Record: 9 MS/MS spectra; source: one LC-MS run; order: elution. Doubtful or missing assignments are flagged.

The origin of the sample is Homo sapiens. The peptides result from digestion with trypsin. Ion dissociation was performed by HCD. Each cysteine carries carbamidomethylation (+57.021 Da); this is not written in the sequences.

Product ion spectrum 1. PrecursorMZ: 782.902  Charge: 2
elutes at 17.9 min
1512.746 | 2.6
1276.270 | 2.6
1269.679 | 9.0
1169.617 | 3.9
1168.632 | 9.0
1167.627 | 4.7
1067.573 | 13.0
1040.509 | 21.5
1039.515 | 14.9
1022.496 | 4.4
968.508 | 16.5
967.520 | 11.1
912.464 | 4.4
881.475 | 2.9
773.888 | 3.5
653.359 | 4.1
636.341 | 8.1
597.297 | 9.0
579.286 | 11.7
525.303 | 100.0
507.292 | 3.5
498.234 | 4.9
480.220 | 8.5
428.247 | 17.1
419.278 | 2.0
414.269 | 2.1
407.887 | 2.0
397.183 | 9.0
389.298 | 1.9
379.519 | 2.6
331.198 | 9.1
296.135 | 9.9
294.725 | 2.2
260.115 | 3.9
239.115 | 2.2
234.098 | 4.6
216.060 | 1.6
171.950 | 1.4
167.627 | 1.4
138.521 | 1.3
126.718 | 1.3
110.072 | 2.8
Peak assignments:
110.072 → imm. H
239.115 → int(TH)
296.135 → b3
331.198 → y3
397.183 → b4
428.247 → y4
480.220 → b5-H2O
498.234 → b5
507.292 → y5-H2O
525.303 → y5
579.286 → b6-H2O
597.297 → b6
636.341 → y6-NH3
653.359 → y6
773.888 → parent-H2O^2+
881.475 → y8
968.508 → y9
1022.496 → b10-H2O
1040.509 → b10
1067.573 → y10
1168.632 → y11
1269.679 → y12
Proposed peptide: GTHTTVSQ[Deamidated]VQPPPSK - 95%
Mods: deamidation on Q8
Taxon: Homo sapiens
Measured neutral mass: 1563.789 Da
Order not shown by the fragments: G1-H3, Q8-V9, P13-K15

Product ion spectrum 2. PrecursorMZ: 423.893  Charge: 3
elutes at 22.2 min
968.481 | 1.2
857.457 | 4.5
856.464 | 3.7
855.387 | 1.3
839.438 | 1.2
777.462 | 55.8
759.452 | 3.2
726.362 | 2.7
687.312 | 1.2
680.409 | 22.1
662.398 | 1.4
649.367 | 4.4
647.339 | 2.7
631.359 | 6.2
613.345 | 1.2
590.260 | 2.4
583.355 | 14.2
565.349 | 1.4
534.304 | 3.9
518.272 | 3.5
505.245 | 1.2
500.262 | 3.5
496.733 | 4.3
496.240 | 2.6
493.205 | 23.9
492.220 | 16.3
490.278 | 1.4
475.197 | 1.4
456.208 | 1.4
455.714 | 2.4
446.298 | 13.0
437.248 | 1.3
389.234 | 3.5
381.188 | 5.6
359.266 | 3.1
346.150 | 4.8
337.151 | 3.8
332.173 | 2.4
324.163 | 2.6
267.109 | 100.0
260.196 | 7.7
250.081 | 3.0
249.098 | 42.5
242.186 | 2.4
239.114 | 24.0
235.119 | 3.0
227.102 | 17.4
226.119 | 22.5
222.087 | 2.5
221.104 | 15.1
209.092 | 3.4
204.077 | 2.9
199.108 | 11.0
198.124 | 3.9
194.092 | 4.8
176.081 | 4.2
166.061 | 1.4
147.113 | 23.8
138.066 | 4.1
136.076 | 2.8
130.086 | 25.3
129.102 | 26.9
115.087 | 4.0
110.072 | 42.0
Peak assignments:
110.072 → imm. H
129.102 → y1-H2O
130.086 → y1-NH3
147.113 → y1
199.108 → int(EP-CO)
209.092 → int(EP-H2O)
227.102 → int(EP)
235.119 → int(PH)
239.114 → a2
242.186 → y2-H2O
249.098 → b2-H2O
260.196 → y2
267.109 → b2
332.173 → int(PPH)
346.150 → b3-H2O
359.266 → y3
389.234 → y7^2+
437.248 → int(HSVL)
446.298 → y4
456.208 → b8^2+
475.197 → b4-H2O
493.205 → b4
496.733 → b9-H2O^2+
518.272 → int(PPHSV)
534.304 → int(PHSVL)
565.349 → y5-H2O
583.355 → y5
590.260 → b5
631.359 → int(PPHSVL)
662.398 → y6-H2O
680.409 → y6
687.312 → b6
759.452 → y7-H2O
777.462 → y7
Proposed peptide: HEPQ[Deamidated]PPHSVLK - 95%
Mods: deamidation on Q4
Taxon: Homo sapiens
Measured neutral mass: 1268.657 Da
Order not shown by the fragments: H1-E2, P3-Q4

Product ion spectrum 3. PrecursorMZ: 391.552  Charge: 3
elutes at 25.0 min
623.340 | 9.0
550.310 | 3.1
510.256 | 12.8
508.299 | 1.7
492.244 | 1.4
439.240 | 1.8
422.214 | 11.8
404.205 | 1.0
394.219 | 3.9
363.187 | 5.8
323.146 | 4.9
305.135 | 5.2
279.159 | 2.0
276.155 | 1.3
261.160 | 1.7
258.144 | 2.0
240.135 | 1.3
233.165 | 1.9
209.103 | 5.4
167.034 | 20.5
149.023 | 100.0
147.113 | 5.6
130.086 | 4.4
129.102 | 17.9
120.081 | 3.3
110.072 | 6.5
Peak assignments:
110.072 → imm. H
120.081 → imm. F
129.102 → y1-H2O
130.086 → y1-NH3
147.113 → y1
209.103 → b2
258.144 → y2-H2O
276.155 → y2
305.135 → b3-H2O
323.146 → b3
363.187 → y3
394.219 → a4
404.205 → b4-H2O
422.214 → b4
492.244 → y4-H2O
510.256 → y4
550.310 → b5
623.340 → y5
Proposed peptide: HANVKIFSEK - 99%
Mods: none
Taxon: Homo sapiens
Measured neutral mass: 1171.634 Da
Order not shown by the fragments: H1-A2

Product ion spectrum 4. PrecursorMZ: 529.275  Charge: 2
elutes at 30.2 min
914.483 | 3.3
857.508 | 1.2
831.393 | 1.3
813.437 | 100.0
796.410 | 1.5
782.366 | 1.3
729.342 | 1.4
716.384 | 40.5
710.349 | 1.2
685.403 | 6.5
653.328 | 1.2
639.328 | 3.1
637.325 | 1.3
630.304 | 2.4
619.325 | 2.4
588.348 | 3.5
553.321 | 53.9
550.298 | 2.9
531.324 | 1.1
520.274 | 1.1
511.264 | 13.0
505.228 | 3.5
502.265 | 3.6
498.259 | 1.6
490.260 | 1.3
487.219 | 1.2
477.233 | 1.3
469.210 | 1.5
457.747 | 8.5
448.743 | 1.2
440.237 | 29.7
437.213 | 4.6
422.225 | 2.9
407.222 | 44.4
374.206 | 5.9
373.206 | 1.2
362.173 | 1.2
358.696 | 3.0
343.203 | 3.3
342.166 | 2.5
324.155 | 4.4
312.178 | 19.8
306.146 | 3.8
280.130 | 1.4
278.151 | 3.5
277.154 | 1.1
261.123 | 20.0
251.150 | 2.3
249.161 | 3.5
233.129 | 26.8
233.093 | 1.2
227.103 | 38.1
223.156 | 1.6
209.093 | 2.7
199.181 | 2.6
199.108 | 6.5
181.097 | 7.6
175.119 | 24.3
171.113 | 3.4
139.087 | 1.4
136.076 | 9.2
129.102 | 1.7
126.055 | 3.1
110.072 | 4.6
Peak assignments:
110.072 → imm. H
136.076 → imm. Y
171.113 → int(TP-CO)
175.119 → y1
181.097 → int(TP-H2O)
199.108 → int(TP)
227.103 → b2-H2O
233.129 → int(PY-CO)
249.161 → int(YL-CO)
261.123 → int(PY)
277.154 → int(YL)
312.178 → y2
324.155 → b3-H2O
342.166 → b3
358.696 → y5^2+
362.173 → int(TPY)
374.206 → int(PYL)
407.222 → y6^2+
422.225 → y3-H2O
440.237 → y3
448.743 → y7-H2O^2+
457.747 → y7^2+
477.233 → a4
487.219 → b4-H2O
502.265 → int(PYLQ)
505.228 → b4
520.274 → parent-H2O^2+
553.321 → y4
639.328 → int(PYLQH)
716.384 → y5
729.342 → b6-NH3
796.410 → y6-NH3
813.437 → y6
914.483 → y7
Proposed peptide: [Acetyl]-TTPYLQHR - 99%
Mods: acetylation on the N-terminus
Taxon: Homo sapiens
Measured neutral mass: 1056.535 Da
Order not shown by the fragments: none

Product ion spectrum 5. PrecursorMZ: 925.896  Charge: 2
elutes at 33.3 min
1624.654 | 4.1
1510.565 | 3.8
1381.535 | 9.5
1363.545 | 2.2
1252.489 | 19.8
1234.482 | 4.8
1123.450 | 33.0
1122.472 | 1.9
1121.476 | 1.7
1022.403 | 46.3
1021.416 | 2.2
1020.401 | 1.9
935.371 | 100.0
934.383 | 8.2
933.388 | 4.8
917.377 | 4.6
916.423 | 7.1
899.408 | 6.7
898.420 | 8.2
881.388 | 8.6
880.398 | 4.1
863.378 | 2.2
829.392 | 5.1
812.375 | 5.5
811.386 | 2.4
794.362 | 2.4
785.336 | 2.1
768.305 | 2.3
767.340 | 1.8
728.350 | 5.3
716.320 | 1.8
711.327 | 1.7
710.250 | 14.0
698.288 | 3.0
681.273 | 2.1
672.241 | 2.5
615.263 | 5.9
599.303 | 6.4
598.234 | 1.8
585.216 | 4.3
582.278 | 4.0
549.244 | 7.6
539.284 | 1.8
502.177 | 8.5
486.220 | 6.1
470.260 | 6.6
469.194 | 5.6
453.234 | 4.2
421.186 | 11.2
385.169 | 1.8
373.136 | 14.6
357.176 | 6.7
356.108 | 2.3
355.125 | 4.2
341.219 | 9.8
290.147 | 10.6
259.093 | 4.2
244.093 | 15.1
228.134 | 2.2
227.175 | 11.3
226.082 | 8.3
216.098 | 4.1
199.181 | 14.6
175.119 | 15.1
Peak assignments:
175.119 → y1
199.181 → a2
216.098 → int(NE-CO)
226.082 → int(NE-H2O)
227.175 → b2
228.134 → int(LN)
244.093 → int(NE)
259.093 → int(EE)
290.147 → y2
341.219 → b3
355.125 → int(NEE-H2O)
357.176 → int(LNE)
373.136 → int(NEE)
421.186 → y3
453.234 → b4-NH3
470.260 → b4
486.220 → int(LNEE)
502.177 → int(NEEE)
549.244 → y4
582.278 → b5-NH3
599.303 → b5
728.350 → b6
811.386 → b7-H2O
829.392 → b7
898.420 → b8-H2O
916.423 → b8
917.377 → parent-NH3^2+
935.371 → y7
1022.403 → y8
1123.450 → y9
1234.482 → y10-H2O
1252.489 → y10
1381.535 → y11
1510.565 → y12
Proposed peptide: ILNEEETSPQ[Deamidated]CQMDR - 65%; or ILNEEETSPQCQ[Deamidated]MDR - 30%
Taxon: Homo sapiens
Measured neutral mass: 1849.777 Da

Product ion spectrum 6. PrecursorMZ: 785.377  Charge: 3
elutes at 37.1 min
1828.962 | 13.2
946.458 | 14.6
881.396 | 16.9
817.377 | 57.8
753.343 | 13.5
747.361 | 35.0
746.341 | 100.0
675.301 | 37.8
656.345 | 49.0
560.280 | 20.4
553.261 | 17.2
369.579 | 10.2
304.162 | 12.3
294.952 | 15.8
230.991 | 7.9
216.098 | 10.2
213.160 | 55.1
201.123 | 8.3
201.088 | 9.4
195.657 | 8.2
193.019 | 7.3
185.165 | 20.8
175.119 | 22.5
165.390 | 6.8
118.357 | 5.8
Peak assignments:
175.119 → y1
185.165 → a2
201.088 → int(EA)
201.123 → int(LS)
213.160 → b2
216.098 → int(SQ)
304.162 → y2
553.261 → int(PPTAGE)
560.280 → y4
656.345 → b6
675.301 → y5
746.341 → y6
817.377 → y7
Proposed peptide: VLSQPMPPTAGEAEQAADQQER picked at isotope +1 - 90%
Mods: none
Taxon: Homo sapiens
Measured neutral mass: 2353.109 Da (M+1 peak)
Order not shown by the fragments: V1-L2, S3-M6, P7-Q15

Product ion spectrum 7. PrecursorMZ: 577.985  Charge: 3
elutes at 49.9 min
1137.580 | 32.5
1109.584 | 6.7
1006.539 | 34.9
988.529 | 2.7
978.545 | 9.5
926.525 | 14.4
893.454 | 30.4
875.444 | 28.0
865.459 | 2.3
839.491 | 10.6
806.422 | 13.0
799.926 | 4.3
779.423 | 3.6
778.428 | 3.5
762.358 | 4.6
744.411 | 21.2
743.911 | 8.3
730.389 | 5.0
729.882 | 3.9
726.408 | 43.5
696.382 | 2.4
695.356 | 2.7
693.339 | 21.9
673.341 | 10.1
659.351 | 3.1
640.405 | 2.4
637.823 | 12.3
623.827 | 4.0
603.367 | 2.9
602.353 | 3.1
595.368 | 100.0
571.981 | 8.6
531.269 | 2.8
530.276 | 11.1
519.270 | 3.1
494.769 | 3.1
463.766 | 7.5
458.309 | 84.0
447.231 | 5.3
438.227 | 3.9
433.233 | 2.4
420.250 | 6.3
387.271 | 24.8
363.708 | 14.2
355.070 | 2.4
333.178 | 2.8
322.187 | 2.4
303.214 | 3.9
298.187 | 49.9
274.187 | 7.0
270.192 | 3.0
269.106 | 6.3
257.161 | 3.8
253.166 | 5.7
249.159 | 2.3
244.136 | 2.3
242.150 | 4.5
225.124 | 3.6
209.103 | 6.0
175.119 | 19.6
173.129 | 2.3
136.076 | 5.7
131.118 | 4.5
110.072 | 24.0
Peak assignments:
110.072 → imm. H
136.076 → imm. Y
175.119 → y1
209.103 → int(HA)
253.166 → b2-NH3
257.161 → y2-NH3
269.106 → int(MH)
270.192 → b2
274.187 → y2
298.187 → y5^2+
322.187 → int(HAI)
363.708 → y6^2+
387.271 → y3
420.250 → y7^2+
438.227 → b7-H2O^2+
447.231 → b7^2+
458.309 → y4
463.766 → y8^2+
494.769 → b8-H2O^2+
530.276 → b4
571.981 → parent-H2O^3+
595.368 → y5
637.823 → b10^2+
673.341 → b11^2+
693.339 → b5
726.408 → y6
729.882 → b12^2+
730.389 → b12^2+ M+1
778.428 → a6
779.423 → b13^2+
806.422 → b6
839.491 → y7
865.459 → a7
875.444 → b7-H2O
893.454 → b7
926.525 → y8
978.545 → a8
988.529 → b8-H2O
1006.539 → b8
1109.584 → a9
1137.580 → b9
Proposed peptide: LRMEYLSLMHAIVR - 99%
Mods: none
Taxon: Homo sapiens
Measured neutral mass: 1730.933 Da
Order not shown by the fragments: L1-R2, M3-E4

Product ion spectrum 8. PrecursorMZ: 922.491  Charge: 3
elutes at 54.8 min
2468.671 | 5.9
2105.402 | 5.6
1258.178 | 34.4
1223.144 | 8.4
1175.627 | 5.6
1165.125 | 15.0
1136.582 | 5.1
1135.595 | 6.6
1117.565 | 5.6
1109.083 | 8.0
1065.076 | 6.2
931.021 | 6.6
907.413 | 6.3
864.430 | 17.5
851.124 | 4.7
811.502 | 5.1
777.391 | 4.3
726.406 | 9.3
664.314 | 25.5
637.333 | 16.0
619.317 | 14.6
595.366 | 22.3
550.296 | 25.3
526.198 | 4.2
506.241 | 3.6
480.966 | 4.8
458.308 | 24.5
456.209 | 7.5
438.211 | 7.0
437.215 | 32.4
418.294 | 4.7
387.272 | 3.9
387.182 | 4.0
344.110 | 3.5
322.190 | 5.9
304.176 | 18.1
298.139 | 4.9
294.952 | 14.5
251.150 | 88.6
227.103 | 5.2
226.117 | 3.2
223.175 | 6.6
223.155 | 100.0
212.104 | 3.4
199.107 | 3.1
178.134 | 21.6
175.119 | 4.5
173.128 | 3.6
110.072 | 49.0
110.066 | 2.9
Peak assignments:
110.072 → imm. H
175.119 → y1
223.155 → a2
251.150 → b2
304.176 → b3-H2O
322.190 → b3
387.272 → y3
437.215 → b4
458.308 → y4
550.296 → b5
595.366 → y5
619.317 → b6-H2O
637.333 → b6
726.406 → y6
1065.076 → y18^2+
1165.125 → y20^2+
1258.178 → y22^2+
Proposed peptide: HIADLSPGDKLRMEYLSLMHAIVR - 90%
Mods: none
Taxon: Homo sapiens
Measured neutral mass: 2764.451 Da
Order not shown by the fragments: H1-I2, P7-L18, I22-V23

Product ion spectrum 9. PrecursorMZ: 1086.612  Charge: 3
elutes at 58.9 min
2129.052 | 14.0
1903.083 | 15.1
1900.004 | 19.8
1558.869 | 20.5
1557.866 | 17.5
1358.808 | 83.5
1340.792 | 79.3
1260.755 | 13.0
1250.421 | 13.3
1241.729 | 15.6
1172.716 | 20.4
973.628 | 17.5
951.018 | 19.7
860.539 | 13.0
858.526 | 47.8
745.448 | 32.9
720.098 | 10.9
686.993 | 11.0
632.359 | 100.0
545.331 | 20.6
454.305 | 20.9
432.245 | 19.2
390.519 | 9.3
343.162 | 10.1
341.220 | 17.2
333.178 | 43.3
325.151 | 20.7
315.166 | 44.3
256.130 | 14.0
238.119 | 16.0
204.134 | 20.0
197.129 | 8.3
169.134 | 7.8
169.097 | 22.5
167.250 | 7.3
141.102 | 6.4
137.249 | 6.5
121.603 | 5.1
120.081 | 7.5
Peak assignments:
141.102 → int(PA-CO)
169.097 → int(PA)
169.134 → int(VP-CO)
197.129 → int(VP)
204.134 → y2
238.119 → int(PAS-H2O)
256.130 → int(PAS)
315.166 → y3-H2O
333.178 → y3
341.220 → b4
343.162 → int(PASS)
432.245 → y4
454.305 → b5
545.331 → y5
632.359 → y6
745.448 → y7
858.526 → y8
860.539 → b9
973.628 → b10
1172.716 → b12
1241.729 → b13-H2O
1340.792 → b14-H2O
1358.808 → b14
1557.866 → y14
1558.869 → y14 M+1
1900.004 → y18
Proposed peptide: VAIGIIVGHIQASVPASSPVM[Oxidation]EQVLLSLVEGK - 90%
Mods: oxidation on M21
Taxon: Homo sapiens
Measured neutral mass: 3256.814 Da
Order not shown by the fragments: V1-G4, I6-H9, Q11-A12, S13-V14, P15-S18, P19-V24, G31-K32